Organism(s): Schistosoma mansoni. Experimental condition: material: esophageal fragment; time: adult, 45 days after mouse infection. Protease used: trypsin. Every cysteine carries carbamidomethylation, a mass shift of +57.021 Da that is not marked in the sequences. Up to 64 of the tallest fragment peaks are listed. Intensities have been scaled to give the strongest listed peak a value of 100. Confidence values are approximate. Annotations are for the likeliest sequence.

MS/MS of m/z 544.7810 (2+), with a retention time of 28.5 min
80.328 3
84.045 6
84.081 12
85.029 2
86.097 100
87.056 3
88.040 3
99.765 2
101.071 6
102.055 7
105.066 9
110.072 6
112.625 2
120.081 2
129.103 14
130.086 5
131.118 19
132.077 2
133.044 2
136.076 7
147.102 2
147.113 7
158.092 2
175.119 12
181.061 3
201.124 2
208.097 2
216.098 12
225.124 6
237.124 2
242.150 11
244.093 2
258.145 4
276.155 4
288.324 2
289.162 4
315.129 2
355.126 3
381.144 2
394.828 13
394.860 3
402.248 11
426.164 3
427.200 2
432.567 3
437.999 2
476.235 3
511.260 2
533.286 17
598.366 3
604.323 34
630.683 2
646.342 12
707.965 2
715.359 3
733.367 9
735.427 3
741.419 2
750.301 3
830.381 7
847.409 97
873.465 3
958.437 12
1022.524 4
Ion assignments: 175.119 y1 +R | 289.162 y2 +N | 402.248 y3 +L | 533.286 y4 +M | 604.323 y5 +A | 733.367 y6 +E | 847.409 y7 +N | 242.150 b2 +IQ | 158.092 y1-NH3 | 715.359 y6-H2O | 830.381 y7-NH3 | 958.437 y8-NH3 | 225.124 b2-NH3 | 216.098 NE-CO internal | 244.093 NE internal | 315.129 NEA internal | 84.045 E-H2O immonium | 86.097 L/I immonium | 87.056 N immonium | 101.071 Q immonium | 102.055 E immonium
Best candidate: IQNEAMLNR (near certain)
Matched intensity: 66% | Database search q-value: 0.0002 | Neutral mass: 1087.547 Da